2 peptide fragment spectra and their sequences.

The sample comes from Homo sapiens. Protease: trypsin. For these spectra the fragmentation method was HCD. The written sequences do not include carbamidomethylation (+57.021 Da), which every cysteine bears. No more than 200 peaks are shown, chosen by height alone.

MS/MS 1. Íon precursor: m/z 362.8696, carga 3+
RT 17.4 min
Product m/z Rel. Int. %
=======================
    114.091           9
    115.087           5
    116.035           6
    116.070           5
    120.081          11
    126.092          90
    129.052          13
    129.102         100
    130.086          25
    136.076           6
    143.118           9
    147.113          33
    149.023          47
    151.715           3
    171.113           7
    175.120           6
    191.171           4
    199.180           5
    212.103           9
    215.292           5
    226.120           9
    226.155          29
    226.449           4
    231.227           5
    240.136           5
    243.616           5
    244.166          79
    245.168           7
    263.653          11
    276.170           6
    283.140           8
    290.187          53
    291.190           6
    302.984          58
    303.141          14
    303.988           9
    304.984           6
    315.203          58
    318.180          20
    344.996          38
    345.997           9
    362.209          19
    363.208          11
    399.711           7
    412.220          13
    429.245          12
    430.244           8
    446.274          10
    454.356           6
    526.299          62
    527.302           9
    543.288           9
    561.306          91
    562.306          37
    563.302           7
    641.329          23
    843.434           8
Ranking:
1) [+42.0106]-KFKDPNAPK [99%]
Fragment assignments: 129.102 is y1-H2O; 561.306 is b4; 244.166 is y2; 526.299 is y5; 315.203 is y3; 290.187 is a2; 562.306 is b4 iso1; 147.113 is y1; 226.155 is y2-H2O; 130.086 is y1-NH3; 641.329 is y6; 318.180 is b2; 412.220 is y4-NH3; 429.245 is y4; 120.081 is F immonium; 263.653 is y5++; 446.274 is b3; 212.103 is internal PN; 543.288 is b4-H2O; 527.302 is y5 iso1; 143.118 is a1; 843.434 is b7; 283.140 is internal PNA; 171.113 is b1; 245.168 is y2 iso1; 276.170 is internal FK; 291.190 is a2 iso1

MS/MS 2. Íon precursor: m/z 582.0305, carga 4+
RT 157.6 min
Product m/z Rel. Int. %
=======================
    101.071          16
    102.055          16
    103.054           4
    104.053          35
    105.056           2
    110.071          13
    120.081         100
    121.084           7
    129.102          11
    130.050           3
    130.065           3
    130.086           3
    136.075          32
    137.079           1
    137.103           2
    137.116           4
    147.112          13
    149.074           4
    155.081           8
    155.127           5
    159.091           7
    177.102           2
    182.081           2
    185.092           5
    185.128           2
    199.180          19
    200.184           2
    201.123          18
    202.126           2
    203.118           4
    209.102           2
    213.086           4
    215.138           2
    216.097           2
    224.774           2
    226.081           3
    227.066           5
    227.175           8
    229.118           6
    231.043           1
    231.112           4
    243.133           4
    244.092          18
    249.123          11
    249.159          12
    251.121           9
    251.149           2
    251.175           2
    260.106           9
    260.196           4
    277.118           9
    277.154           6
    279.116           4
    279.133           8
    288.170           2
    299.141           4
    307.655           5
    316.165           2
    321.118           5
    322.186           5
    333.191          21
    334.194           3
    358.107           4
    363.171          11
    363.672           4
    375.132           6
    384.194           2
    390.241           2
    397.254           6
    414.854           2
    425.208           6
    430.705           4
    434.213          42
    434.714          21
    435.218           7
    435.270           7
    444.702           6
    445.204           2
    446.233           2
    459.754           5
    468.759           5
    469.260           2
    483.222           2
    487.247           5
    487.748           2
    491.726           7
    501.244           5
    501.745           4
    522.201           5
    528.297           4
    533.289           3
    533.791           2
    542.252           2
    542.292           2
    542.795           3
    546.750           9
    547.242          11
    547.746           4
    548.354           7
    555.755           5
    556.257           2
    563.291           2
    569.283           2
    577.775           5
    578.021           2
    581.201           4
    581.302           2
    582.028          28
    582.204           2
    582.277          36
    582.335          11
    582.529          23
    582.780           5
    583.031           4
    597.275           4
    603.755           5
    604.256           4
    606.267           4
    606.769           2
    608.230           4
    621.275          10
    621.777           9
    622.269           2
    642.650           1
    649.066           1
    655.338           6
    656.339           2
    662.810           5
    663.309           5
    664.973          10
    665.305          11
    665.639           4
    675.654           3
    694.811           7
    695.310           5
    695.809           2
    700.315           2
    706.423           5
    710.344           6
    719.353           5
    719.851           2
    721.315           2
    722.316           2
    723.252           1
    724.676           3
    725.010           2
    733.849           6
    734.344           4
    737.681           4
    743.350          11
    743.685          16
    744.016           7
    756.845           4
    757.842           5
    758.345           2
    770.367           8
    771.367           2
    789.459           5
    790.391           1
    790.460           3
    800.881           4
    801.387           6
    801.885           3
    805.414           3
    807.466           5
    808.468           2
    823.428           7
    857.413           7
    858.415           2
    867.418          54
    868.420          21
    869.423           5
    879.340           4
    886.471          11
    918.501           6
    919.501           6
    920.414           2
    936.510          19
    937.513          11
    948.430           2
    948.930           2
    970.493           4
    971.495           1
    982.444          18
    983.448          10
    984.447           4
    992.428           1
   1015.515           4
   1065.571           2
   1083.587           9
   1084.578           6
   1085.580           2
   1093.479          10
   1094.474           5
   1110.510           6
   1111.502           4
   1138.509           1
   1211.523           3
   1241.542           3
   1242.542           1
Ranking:
1) ILAHLTGTEFMQDPDEEHLK at M+1 [90%]
Fragment assignments: 120.081 is F immonium; 867.418 is y7; 434.213 is y7++; 104.053 is M immonium; 434.714 is y7++ iso1; 868.420 is y7 iso1; 199.180 is a2; 936.510 is b9; 982.444 is y8; 244.092 is internal QD; 102.055 is E immonium; 101.071 is Q immonium; 147.112 is y1; 110.071 is H immonium; 249.123 is internal EF-CO; 129.102 is y1-H2O; 547.242 is y9-NH3++; 937.513 is b9 iso1; 983.448 is y8 iso1; 1093.479 is y9-NH3; 621.275 is y10++; 1083.587 is b10; 546.750 is y9-H2O++; 277.118 is internal EF; 260.106 is internal MQ; 621.777 is y10++ iso1; 251.121 is internal FM-CO; 227.175 is b2; 770.367 is y6; 435.270 is b4; 694.811 is y11++; 435.218 is y7++ iso2; 121.084 is F immonium iso1; 491.726 is y8++; 548.354 is b5; 1110.510 is y9; 375.132 is internal MQD; 397.254 is y3; 425.208 is y7-H2O++; 919.501 is b9-H2O iso1; 918.501 is b9-H2O; 655.338 is y5; 322.186 is internal LAH; 695.310 is y11++ iso1; 789.459 is b8-H2O; 459.754 is b9-H2O++; 706.423 is b7; 555.755 is y9++; 1094.474 is y9-NH3 iso1; 468.759 is b9++; 807.466 is b8; 869.423 is y7 iso2; 185.092 is internal DP-CO; 522.201 is internal FMQD; 213.086 is internal DP; 737.681 is y19+++; 279.116 is internal FM; 608.230 is internal PDEEH; 547.746 is y9-NH3++ iso1; 984.447 is y8 iso2; 260.196 is y2; 130.086 is y1-NH3; 542.795 is b10++ iso1; 533.289 is b10-H2O++; 1241.542 is y10; 790.460 is b8-H2O iso1; 556.257 is y9++ iso1; 695.809 is y11++ iso2; 722.316 is internal PDEEHL iso1; 542.292 is b10++; 656.339 is y5 iso1; 771.367 is y6 iso1; 105.056 is M immonium iso1; 1065.571 is b10-H2O; 215.138 is internal LT; 216.097 is internal QD-CO; 209.102 is internal AH; 185.128 is internal LA; 469.260 is b9++ iso1; 251.149 is internal HL; 808.468 is b8 iso1; 533.791 is b10-H2O++ iso1; 200.184 is a2 iso1; 721.315 is internal PDEEHL; 1242.542 is y10 iso1